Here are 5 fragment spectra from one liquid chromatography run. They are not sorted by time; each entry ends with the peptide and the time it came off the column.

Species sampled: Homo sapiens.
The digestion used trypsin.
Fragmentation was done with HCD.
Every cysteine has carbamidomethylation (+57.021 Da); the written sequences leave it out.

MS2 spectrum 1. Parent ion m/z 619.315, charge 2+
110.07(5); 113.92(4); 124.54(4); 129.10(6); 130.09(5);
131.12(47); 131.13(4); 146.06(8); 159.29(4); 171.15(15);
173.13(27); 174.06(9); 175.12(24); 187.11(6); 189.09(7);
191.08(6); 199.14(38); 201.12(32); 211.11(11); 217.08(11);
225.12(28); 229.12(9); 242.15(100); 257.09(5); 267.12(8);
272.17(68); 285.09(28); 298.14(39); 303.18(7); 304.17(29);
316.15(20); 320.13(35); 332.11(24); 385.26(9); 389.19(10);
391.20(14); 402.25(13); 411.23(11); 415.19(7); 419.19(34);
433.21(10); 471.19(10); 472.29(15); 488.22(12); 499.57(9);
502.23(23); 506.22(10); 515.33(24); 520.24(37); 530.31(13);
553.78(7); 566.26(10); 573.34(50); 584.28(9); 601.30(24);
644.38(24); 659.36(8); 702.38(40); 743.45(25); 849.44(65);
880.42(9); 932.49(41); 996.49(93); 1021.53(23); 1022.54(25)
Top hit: LQM[Oxidation]FETSLPR, very high
Matched peaks:
| m/z | ion |
|---|---|
| 175.12 | y1 |
| 225.12 | b2-NH3 |
| 242.15 | b2 |
| 272.17 | y2 |
| 385.26 | y3 |
| 472.29 | y4 |
| 573.34 | y5 |
| 601.30 | b5-CH4SO |
| 702.38 | y6 |
| 849.44 | y7 |
| 932.49 | y8-CH4SO |
| 996.49 | y8 |
Elution time: 40.1 minutes

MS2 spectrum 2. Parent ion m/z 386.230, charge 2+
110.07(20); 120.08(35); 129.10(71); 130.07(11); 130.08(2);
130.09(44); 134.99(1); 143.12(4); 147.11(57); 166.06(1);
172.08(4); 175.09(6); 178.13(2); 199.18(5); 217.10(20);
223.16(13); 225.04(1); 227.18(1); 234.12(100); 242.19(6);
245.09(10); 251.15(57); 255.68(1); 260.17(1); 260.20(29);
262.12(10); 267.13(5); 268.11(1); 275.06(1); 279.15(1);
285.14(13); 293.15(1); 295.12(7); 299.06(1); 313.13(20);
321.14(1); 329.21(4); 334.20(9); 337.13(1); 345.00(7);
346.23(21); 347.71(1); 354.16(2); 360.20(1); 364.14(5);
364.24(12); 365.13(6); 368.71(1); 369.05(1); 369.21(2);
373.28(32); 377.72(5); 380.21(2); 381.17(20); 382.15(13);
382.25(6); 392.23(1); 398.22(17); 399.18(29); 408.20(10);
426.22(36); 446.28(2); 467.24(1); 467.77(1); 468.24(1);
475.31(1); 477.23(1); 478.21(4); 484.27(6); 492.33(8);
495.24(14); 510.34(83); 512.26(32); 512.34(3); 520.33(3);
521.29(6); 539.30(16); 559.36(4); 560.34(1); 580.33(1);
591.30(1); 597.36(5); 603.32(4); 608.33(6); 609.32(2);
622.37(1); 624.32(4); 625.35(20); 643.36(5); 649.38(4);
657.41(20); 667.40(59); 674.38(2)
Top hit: NFHLLK, very high
Matched peaks:
| m/z | ion |
|---|---|
| 110.07 | imm(H) |
| 120.08 | imm(F) |
| 129.10 | y1-H2O |
| 130.09 | y1-NH3 |
| 147.11 | y1 |
| 199.18 | int(LL-CO) |
| 223.16 | int(HL-CO) |
| 227.18 | int(LL) |
| 234.12 | a2 |
| 242.19 | y2-H2O |
| 245.09 | b2-NH3 |
| 251.15 | int(HL) |
| 255.68 | y4 2+ |
| 260.20 | y2 |
| 262.12 | b2 |
| 285.14 | int(FH) |
| 329.21 | y5 2+ |
| 364.24 | int(HLL) |
| 373.28 | y3 |
| 377.72 | prec-NH3 2+ |
| 381.17 | b3-H2O |
| 382.15 | b3-NH3 |
| 398.22 | int(FHL) |
| 399.18 | b3 |
| 484.27 | a4 |
| 492.33 | y4-H2O |
| 495.24 | b4-NH3 |
| 510.34 | y4 |
| 512.26 | b4 |
| 597.36 | a5 |
| 608.33 | b5-NH3 |
| 625.35 | b5 |
| 657.41 | y5 |
Elution time: 34.9 minutes

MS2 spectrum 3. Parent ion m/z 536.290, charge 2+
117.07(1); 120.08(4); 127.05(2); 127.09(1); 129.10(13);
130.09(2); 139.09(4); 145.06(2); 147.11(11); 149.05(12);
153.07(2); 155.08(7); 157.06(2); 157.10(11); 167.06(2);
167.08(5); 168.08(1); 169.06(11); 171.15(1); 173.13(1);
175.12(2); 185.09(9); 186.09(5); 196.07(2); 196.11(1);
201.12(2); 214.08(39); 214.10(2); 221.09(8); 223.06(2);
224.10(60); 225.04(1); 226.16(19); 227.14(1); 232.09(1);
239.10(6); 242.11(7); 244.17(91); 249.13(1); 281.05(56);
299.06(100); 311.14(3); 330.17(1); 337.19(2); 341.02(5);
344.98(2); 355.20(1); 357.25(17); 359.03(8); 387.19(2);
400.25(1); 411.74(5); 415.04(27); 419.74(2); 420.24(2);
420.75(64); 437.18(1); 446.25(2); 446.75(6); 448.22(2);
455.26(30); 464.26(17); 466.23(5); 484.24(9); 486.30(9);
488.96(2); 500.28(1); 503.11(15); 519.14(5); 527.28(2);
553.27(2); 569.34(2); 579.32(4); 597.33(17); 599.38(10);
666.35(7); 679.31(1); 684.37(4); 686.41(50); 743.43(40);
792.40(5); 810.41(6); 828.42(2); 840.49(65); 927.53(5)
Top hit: GSSPGSLEIPK, very high
Matched peaks:
| m/z | ion |
|---|---|
| 117.07 | a2 |
| 127.05 | b2-H2O |
| 127.09 | int(PG-CO) |
| 129.10 | y1-H2O |
| 130.09 | y1-NH3 |
| 145.06 | b2 |
| 147.11 | y1 |
| 155.08 | int(PG) |
| 157.10 | int(SP-CO) |
| 167.08 | int(SP-H2O) |
| 173.13 | int(SL-CO) |
| 185.09 | int(SP) |
| 201.12 | int(SL) |
| 214.08 | b3-H2O |
| 224.10 | int(SPG-H2O) |
| 226.16 | y2-H2O |
| 227.14 | y2-NH3 |
| 232.09 | b3 |
| 242.11 | int(SPG) |
| 244.17 | y2 |
| 311.14 | b4-H2O |
| 330.17 | int(SLE) |
| 355.20 | int(PGSL) |
| 357.25 | y3 |
| 387.19 | int(GSLE) |
| 411.74 | y8-H2O 2+ |
| 420.75 | y8 2+ |
| 455.26 | y9-H2O 2+ |
| 464.26 | y9 2+ |
| 484.24 | int(PGSLE) |
| 486.30 | y4 |
| 527.28 | prec-H2O 2+ |
| 597.33 | int(PGSLEI) |
| 599.38 | y5 |
| 686.41 | y6 |
| 743.43 | y7 |
| 810.41 | b9-H2O |
| 828.42 | b9 |
| 840.49 | y8 |
Elution time: 35.0 minutes

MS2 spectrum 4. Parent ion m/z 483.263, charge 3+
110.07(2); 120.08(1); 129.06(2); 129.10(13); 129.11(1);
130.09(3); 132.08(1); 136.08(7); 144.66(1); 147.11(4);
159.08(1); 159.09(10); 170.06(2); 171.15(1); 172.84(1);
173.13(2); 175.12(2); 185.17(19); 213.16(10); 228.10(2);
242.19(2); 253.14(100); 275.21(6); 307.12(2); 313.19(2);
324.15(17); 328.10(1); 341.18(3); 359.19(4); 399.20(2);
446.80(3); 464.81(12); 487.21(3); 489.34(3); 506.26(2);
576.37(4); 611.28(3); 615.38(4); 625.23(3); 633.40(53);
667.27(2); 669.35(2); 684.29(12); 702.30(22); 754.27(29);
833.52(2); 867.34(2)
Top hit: WHYQSIGSTLKK, very high
Matched peaks:
| m/z | ion |
|---|---|
| 110.07 | imm(H) |
| 129.10 | y1-H2O |
| 130.09 | y1-NH3 |
| 136.08 | imm(Y) |
| 147.11 | y1 |
| 159.09 | imm(W) |
| 275.21 | y2 |
| 324.15 | b2 |
| 359.19 | int(IGST) |
| 487.21 | b3 |
| 489.34 | y4 |
| 576.37 | y5 |
| 615.38 | y6-H2O |
| 633.40 | y6 |
| 684.29 | b5-H2O |
| 702.30 | b5 |
| 833.52 | y8 |
Elution time: 36.6 minutes

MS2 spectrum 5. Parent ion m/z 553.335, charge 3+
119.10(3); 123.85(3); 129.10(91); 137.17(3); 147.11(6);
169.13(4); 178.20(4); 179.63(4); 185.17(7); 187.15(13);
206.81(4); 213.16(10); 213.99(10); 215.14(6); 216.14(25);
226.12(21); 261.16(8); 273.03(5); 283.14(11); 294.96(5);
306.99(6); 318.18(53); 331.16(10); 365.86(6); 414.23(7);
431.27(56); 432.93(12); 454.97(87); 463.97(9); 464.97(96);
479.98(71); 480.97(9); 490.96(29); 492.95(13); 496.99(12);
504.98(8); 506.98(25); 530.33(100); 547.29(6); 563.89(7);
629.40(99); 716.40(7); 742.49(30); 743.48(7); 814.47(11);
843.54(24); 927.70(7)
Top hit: SKDKKEVTIVVLGNK, very high
Matched peaks:
| m/z | ion |
|---|---|
| 129.10 | y1-H2O |
| 147.11 | y1 |
| 185.17 | int(IV-CO) |
| 187.15 | int(TI-CO) |
| 213.16 | int(IV) |
| 215.14 | int(TI) |
| 216.14 | b2 |
| 261.16 | y2 |
| 318.18 | y3 |
| 331.16 | b3 |
| 414.23 | y4-NH3 |
| 431.27 | y4 |
| 530.33 | y5 |
| 629.40 | y6 |
| 716.40 | b6 |
| 742.49 | y7 |
| 843.54 | y8 |
Elution time: 32.4 minutes